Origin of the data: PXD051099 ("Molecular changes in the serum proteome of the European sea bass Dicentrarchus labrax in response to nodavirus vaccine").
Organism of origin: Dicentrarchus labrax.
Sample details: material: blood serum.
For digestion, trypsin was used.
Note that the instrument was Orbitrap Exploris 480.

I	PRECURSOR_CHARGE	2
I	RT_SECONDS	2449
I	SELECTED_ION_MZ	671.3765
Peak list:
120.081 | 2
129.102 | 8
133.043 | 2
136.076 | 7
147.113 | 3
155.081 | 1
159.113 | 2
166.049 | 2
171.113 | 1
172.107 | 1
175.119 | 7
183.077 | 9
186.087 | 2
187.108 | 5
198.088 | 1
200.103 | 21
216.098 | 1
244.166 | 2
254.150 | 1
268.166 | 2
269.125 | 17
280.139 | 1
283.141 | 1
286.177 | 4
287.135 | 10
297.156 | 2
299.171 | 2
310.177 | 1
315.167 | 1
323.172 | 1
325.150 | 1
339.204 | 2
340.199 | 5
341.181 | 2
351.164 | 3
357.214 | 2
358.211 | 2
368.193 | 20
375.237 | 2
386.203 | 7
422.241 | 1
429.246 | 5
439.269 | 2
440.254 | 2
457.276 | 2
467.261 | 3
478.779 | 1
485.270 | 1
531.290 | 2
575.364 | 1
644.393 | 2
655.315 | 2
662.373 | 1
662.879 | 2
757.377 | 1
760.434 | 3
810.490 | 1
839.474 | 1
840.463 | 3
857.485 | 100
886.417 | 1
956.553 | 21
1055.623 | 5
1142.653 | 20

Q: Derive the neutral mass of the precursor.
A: Neutral mass = 2 × (m/z − 1.00728) = 1340.738 Da.

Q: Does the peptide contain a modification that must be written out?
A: No.

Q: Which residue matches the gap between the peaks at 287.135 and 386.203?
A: Observed difference: 99.068. Matching residue: valine (V). Residue mass: 99.068.

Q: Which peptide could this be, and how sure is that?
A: AQSVVPGQTVSIR (confident)

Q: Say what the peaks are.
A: 175.12 = y1; 375.24 = y3; 760.43 = y7; 857.49 = y8; 429.25 = y8 2+; 956.55 = y9; 478.78 = y9 2+; 1055.62 = y10; 1142.65 = y11; 200.10 = b2; 287.14 = b3; 386.20 = b4; 485.27 = b5; 358.21 = y3-NH3; 457.28 = y4-NH3; 839.47 = y8-H2O; 840.46 = y8-NH3; 183.08 = b2-NH3; 269.13 = b3-H2O; 368.19 = b4-H2O; 467.26 = b5-H2O; 172.11 = a2; 662.37 = prec-H2O 2+; 155.08 = PG internal; 159.11 = SV-CO internal; 186.09 = GQ internal; 187.11 = SV internal; 198.09 = QS-H2O internal; 216.10 = QS internal; 254.15 = VPG internal; 268.17 = SVV-H2O internal; 283.14 = PGQ internal; 286.18 = SVV internal; 297.16 = QSV-H2O internal; 315.17 = QSV internal; 662.88 = prec-H2O 2+ isotope

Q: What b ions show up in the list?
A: b2, b3, b4 and b5.

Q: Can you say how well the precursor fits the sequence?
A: The theoretical m/z is 671.3779, which gives an error of -2.1 ppm.